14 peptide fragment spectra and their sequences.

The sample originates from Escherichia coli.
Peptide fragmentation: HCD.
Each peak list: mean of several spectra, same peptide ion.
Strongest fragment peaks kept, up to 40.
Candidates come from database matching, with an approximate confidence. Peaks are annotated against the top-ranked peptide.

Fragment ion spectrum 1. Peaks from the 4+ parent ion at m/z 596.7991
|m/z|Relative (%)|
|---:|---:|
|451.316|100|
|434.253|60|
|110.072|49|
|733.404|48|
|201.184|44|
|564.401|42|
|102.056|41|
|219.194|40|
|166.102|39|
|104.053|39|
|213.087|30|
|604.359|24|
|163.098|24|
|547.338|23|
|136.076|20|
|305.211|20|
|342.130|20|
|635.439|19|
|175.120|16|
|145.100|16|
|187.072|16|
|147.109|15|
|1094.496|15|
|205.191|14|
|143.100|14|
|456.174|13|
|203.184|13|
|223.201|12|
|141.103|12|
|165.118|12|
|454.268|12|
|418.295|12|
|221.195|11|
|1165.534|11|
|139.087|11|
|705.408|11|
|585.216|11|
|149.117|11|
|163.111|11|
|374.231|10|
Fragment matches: 451.316 -> y_1 | 564.401 -> y_2 | 635.439 -> y_3 | 434.253 -> b_1 | 547.338 -> b_2 | 604.359 -> b_3 | 733.404 -> b_4 | 1094.496 -> b_7 | 1165.534 -> b_8 | 374.231 -> y_4-NH3²⁺ | 705.408 -> a_4 | 187.072 -> internal-GE | 213.087 -> internal-PD | 342.130 -> internal-PDE | 456.174 -> internal-PDEN | 585.216 -> internal-PDENE | 102.056 -> imm. E | 104.053 -> imm. M | 305.211 -> intact tag
Rank 1: (itraq8)-ELGEMDDAPDENEALK(itraq8) - 99%

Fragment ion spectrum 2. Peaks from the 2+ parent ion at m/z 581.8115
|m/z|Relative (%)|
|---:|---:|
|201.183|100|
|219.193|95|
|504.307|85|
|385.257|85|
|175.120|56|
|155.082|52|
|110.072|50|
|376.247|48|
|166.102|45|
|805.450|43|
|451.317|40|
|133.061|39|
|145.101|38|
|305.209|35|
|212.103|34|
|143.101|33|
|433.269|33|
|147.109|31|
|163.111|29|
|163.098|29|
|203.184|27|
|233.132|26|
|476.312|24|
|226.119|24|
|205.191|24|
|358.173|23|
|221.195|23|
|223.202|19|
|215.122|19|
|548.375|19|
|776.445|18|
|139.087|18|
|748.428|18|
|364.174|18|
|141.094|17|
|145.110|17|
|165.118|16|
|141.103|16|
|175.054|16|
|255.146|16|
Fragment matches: 133.061 -> y_1 | 358.173 -> y_4 | 376.247 -> b_1 | 433.269 -> b_2 | 504.307 -> b_3 | 748.428 -> b_5 | 805.450 -> b_6 | 476.312 -> a_3 | 212.103 -> internal-GPG | 226.119 -> internal-GAP | 305.209 -> intact tag
Rank 1: (itraq8)-AGAPFGPGAN - 99%

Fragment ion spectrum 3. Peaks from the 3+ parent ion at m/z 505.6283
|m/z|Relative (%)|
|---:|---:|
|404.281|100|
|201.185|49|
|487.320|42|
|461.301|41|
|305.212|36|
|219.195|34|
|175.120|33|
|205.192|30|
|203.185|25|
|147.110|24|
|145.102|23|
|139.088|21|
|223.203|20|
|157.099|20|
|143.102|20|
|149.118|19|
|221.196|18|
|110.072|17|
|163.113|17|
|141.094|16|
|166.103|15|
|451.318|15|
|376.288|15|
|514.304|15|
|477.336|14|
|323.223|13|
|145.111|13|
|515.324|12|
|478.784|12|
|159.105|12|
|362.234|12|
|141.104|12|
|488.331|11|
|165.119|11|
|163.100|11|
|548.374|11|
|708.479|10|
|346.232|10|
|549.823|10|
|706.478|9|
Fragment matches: 175.120 -> y_1 | 478.784 -> b_6²⁺ | 514.304 -> b_7²⁺ | 549.823 -> b_8²⁺ | 515.324 -> b_2-NH3 | 305.212 -> intact tag
Rank 1: (itraq8)-ARPVNNAALER - 90%

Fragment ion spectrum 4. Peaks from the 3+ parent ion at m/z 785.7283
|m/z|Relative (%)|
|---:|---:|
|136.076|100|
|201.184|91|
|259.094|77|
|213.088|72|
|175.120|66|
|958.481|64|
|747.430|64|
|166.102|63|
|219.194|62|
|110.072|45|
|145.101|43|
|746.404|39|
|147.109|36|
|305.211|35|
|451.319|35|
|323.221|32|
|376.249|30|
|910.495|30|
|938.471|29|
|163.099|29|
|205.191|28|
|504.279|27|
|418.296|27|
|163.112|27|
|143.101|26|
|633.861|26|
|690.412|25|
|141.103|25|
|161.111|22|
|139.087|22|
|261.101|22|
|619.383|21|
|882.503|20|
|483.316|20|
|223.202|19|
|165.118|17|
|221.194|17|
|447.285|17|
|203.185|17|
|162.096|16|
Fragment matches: 175.120 -> y_1 | 746.404 -> y_6 | 958.481 -> y_8 | 376.249 -> b_1 | 447.285 -> b_2 | 619.383 -> b_4 | 690.412 -> b_5 | 747.430 -> b_6 | 910.495 -> b_7 | 882.503 -> a_7 | 136.076 -> imm. Y | 305.211 -> intact tag
Rank 1: (itraq8)-AATAAGYPDFQPDAC(cam)LINR - 99%

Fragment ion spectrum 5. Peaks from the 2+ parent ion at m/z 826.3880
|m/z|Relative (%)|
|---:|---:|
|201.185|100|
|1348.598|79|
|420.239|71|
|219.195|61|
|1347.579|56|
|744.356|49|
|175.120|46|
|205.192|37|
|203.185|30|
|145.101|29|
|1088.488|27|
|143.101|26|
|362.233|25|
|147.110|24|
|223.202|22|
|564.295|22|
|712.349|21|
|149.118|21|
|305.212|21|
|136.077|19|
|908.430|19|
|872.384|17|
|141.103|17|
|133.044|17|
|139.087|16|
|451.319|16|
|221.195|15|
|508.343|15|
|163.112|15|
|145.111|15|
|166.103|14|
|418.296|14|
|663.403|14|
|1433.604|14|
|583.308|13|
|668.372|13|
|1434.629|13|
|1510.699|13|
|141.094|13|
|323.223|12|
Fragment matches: 175.120 -> y_1 | 744.356 -> y_5 | 1088.488 -> y_8 | 362.233 -> b_1 | 564.295 -> b_3 | 908.430 -> b_6 | 133.044 -> imm. C(cam) | 136.077 -> imm. Y | 305.212 -> intact tag
Rank 1: (itraq8)-GSDTQDC(cam)FVYR - 90%

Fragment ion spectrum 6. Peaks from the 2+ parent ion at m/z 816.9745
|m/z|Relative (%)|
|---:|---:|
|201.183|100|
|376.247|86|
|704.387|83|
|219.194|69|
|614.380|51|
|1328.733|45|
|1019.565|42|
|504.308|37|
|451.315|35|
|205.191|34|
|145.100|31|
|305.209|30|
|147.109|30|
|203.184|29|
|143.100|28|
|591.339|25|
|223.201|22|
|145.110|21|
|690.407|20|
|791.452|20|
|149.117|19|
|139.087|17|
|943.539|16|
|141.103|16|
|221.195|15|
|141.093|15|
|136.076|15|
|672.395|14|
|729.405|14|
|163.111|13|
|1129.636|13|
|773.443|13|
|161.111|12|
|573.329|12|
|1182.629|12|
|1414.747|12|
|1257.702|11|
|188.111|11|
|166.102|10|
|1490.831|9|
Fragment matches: 451.315 -> y_1 | 614.380 -> y_2 | 729.405 -> y_3 | 943.539 -> y_5 | 1129.636 -> y_7 | 1257.702 -> y_8 | 376.247 -> b_1 | 504.308 -> b_2 | 591.339 -> b_3 | 690.407 -> b_4 | 791.452 -> b_5 | 1019.565 -> b_7 | 1182.629 -> b_8 | 573.329 -> b_3-H2O | 672.395 -> b_4-H2O | 773.443 -> b_5-H2O | 136.076 -> imm. Y | 305.209 -> intact tag
Rank 1: (itraq8)-AQSVTLDYK(itraq8) - 99%

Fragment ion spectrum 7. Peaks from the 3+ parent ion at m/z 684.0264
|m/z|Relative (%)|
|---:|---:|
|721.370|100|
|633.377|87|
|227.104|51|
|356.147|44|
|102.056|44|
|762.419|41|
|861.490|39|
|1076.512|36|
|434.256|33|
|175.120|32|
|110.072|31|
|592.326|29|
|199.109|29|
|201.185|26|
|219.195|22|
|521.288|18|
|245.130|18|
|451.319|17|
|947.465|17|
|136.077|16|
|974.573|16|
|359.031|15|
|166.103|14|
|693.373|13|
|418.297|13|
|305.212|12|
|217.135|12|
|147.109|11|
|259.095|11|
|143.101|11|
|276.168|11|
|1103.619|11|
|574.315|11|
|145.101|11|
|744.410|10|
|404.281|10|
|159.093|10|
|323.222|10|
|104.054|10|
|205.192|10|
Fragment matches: 175.120 -> y_1 | 276.168 -> y_2 | 633.377 -> y_5 | 762.419 -> y_6 | 861.490 -> y_7 | 974.573 -> y_8 | 1103.619 -> y_9 | 434.256 -> b_1 | 521.288 -> b_2 | 592.326 -> b_3 | 721.370 -> b_4 | 947.465 -> b_6 | 1076.512 -> b_7 | 744.410 -> y_6-H2O | 574.315 -> b_3-H2O | 693.373 -> a_4 | 199.109 -> internal-EP-CO | 217.135 -> internal-PF-CO | 227.104 -> internal-EP | 245.130 -> internal-PF | 259.095 -> internal-EE | 356.147 -> internal-EPE | 102.056 -> imm. E | 305.212 -> intact tag
Rank 1: (itraq8)-ESAEPEELVEPFLTR - 99%

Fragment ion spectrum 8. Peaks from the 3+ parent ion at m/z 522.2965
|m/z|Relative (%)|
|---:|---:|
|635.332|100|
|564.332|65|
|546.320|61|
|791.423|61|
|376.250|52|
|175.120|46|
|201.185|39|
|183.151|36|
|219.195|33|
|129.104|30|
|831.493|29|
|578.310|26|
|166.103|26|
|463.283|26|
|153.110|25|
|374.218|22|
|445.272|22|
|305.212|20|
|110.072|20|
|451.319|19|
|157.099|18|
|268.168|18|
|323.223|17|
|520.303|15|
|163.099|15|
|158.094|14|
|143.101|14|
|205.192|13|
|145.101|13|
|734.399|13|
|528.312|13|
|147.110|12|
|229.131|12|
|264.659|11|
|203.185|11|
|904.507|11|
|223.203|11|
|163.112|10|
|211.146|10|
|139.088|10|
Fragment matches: 175.120 -> y_1 | 374.218 -> y_4 | 578.310 -> y_6 | 635.332 -> y_7 | 734.399 -> y_8 | 791.423 -> y_9 | 904.507 -> y_10 | 376.250 -> b_1 | 463.283 -> b_2 | 564.332 -> b_3 | 831.493 -> b_6 | 158.094 -> y_1-NH3 | 229.131 -> y_2-NH3 | 445.272 -> b_2-H2O | 546.320 -> b_3-H2O | 129.104 -> internal-GV-CO | 157.099 -> internal-GV | 183.151 -> internal-PL-CO | 211.146 -> internal-PL | 268.168 -> internal-PLG | 305.212 -> intact tag
Rank 1: (itraq8)-ASTPLGVGGFGAAR - 99%

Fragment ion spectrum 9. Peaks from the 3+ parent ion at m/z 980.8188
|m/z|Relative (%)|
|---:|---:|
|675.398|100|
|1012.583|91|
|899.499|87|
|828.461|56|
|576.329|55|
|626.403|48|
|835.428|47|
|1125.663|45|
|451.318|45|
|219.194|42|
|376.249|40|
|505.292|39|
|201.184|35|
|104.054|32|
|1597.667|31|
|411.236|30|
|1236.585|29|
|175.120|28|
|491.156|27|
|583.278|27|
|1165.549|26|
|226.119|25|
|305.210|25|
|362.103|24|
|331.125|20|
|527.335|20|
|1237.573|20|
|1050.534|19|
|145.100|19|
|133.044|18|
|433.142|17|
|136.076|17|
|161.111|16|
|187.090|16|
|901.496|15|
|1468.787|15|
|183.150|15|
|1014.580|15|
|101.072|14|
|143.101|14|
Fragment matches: 376.249 -> b_1 | 505.292 -> b_2 | 576.329 -> b_3 | 675.398 -> b_4 | 835.428 -> b_5 | 1165.549 -> b_8 | 1236.585 -> b_9 | 1597.667 -> b_12 | 331.125 -> internal-SQD | 362.103 -> internal-MDD | 433.142 -> internal-DAMD | 491.156 -> internal-C(cam)SQD | 101.072 -> imm. Q | 104.054 -> imm. M | 133.044 -> imm. C(cam) | 305.210 -> intact tag | 1237.573 -> b_9 13C
Rank 1: (itraq8)-AEAVC(cam)SQDAMDDIILASDVVMVARG - 90%

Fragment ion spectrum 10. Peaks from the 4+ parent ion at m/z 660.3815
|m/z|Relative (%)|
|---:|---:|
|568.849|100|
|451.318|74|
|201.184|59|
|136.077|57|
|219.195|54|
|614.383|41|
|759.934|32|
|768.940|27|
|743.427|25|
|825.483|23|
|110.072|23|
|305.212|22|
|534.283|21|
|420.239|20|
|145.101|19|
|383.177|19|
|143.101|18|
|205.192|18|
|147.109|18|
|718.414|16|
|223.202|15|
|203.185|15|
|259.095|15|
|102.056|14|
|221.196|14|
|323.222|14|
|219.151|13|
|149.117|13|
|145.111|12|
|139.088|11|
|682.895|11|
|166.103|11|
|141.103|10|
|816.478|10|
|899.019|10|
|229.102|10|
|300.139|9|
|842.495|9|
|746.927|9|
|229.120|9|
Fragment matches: 451.318 -> y_1 | 614.383 -> y_2 | 743.427 -> y_3 | 842.495 -> y_4 | 420.239 -> b_1 | 534.283 -> b_2 | 568.849 -> b_5²⁺ | 682.895 -> b_7²⁺ | 718.414 -> b_8²⁺ | 768.940 -> b_9²⁺ | 825.483 -> b_10²⁺ | 899.019 -> b_11²⁺ | 759.934 -> b_9-H2O²⁺ | 816.478 -> b_10-H2O²⁺ | 229.102 -> internal-PM | 229.120 -> internal-VE | 300.139 -> internal-PMA | 102.056 -> imm. E | 136.077 -> imm. Y | 305.212 -> intact tag
Rank 1: (itraq8)-DNIGK(itraq8)PMATLFVEYK(itraq8) - 99%

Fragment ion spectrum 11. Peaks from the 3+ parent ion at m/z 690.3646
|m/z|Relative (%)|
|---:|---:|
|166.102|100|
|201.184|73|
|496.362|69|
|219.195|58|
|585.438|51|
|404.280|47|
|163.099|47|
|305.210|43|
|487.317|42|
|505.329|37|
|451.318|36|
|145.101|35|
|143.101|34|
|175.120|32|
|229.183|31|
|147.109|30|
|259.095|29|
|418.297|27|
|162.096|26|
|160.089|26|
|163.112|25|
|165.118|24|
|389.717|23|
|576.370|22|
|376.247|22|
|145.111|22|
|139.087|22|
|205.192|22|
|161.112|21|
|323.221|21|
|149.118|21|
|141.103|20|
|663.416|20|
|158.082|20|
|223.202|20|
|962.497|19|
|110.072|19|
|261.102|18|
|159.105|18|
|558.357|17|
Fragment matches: 451.318 -> y_1 | 389.717 -> y_4²⁺ | 376.247 -> b_1 | 962.497 -> b_6 | 305.210 -> intact tag
Rank 1: (itraq8)-AQC(cam)AINIESPN(deam)DK(itraq8) - 85%

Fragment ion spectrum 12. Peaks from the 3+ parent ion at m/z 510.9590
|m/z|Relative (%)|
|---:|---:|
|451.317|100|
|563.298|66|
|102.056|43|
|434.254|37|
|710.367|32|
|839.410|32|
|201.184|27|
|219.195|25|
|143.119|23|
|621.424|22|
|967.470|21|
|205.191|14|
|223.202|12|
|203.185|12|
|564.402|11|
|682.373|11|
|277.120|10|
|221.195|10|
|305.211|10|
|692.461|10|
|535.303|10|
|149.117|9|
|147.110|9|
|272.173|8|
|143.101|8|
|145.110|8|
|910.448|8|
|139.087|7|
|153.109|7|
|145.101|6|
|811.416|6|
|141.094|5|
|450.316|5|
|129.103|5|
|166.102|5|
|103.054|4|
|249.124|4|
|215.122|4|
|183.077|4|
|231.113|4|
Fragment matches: 451.317 -> y_1 | 564.402 -> y_2 | 621.424 -> y_3 | 692.461 -> y_4 | 434.254 -> b_1 | 563.298 -> b_2 | 710.367 -> b_3 | 839.410 -> b_4 | 910.448 -> b_5 | 967.470 -> b_6 | 535.303 -> a_2 | 682.373 -> a_3 | 811.416 -> a_4 | 249.124 -> internal-EF-CO | 277.120 -> internal-EF | 102.056 -> imm. E | 305.211 -> intact tag
Rank 1: (itraq8)-EEFEAGIK(itraq8) - 99%

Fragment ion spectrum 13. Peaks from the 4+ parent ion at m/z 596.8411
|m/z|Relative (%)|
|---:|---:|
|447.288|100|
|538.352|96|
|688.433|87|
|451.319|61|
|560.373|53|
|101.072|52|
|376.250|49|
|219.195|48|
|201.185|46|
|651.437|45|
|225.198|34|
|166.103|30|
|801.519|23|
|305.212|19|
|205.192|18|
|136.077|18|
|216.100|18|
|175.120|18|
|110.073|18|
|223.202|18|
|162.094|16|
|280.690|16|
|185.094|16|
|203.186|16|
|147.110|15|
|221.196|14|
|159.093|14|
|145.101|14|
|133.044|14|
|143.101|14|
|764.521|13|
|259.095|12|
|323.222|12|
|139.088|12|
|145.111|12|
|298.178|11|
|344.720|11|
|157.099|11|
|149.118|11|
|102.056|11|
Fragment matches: 451.319 -> y_1 | 538.352 -> y_2 | 651.437 -> y_3 | 764.521 -> y_4 | 376.250 -> b_1 | 447.288 -> b_2 | 560.373 -> b_3 | 688.433 -> b_4 | 801.519 -> b_5 | 216.100 -> internal-SQ | 101.072 -> imm. Q | 133.044 -> imm. C(cam) | 305.212 -> intact tag
Rank 1: (itraq8)-AALQISQSGQTC(cam)ALLSK(itraq8) - 99%

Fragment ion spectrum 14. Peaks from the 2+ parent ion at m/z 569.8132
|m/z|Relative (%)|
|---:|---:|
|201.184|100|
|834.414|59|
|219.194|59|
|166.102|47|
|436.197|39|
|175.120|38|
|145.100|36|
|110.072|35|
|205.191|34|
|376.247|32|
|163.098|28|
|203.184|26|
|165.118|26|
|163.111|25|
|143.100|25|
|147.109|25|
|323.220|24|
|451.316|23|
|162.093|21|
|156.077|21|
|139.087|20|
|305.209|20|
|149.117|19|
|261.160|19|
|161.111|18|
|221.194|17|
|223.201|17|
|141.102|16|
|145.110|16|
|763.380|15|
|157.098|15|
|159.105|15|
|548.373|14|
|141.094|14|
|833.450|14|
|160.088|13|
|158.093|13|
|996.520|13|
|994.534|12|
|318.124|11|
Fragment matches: 175.120 -> y_1 | 436.197 -> y_3 | 763.380 -> y_6 | 376.247 -> b_1 | 158.093 -> y_1-NH3 | 318.124 -> y_2-NH3 | 305.209 -> intact tag
Rank 1: (itraq8)-AVLDTC(cam)R - 90%